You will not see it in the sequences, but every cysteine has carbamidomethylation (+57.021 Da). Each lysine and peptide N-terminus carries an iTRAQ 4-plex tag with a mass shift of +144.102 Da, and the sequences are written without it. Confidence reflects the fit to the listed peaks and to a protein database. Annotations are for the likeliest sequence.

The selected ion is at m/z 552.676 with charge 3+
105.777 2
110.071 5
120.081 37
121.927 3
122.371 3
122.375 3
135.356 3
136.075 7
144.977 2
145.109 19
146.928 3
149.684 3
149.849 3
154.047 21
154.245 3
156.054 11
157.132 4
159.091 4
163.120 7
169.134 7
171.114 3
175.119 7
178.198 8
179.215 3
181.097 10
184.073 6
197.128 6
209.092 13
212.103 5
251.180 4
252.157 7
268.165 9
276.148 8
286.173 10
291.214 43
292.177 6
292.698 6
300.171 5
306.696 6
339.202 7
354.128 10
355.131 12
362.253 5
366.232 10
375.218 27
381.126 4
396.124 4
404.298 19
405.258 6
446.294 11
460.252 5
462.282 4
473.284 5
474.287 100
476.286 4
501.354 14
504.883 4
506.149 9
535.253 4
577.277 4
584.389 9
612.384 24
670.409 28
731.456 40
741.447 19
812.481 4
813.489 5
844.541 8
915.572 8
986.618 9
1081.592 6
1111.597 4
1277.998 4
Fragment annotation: 291.214 -> y1; 404.298 -> y2; 501.354 -> y3; 251.180 -> y3 2+; 584.389 -> y4; 292.698 -> y4 2+; 731.456 -> y5; 366.232 -> y5 2+; 844.541 -> y6; 915.572 -> y7; 986.618 -> y8; 276.148 -> b1; 375.218 -> b2; 474.287 -> b3; 670.409 -> b5; 741.447 -> b6; 812.481 -> b7; 446.294 -> a3; 169.134 -> int(VP-CO); 171.114 -> int(VA); 181.097 -> int(T(-h2o)P); 197.128 -> int(VP); 268.165 -> int(PVA); 339.202 -> int(PVAA); 120.081 -> immonium F; 145.109 -> tag ion
ID: MVVPVAALFT(-h2o)PLK
Confidence: 0.90
Formula: C75[13C]6H134N16[15N]2O16S; Matched intensity: 62%; Backbone bonds with an ion: 11 of 12; Protein: Protein transport protein Sec23A (Sec23a, Q01405); Taxon: Mus musculus; Observed mass: 1655.006 Da; Residues the ladder does not order: P4-V5

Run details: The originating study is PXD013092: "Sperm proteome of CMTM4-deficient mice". Sample species: Mus musculus. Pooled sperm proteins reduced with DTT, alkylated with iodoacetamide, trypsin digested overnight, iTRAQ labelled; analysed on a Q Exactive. Enzyme used for proteolysis: trypsin. Note that the instrument was Q Exactive.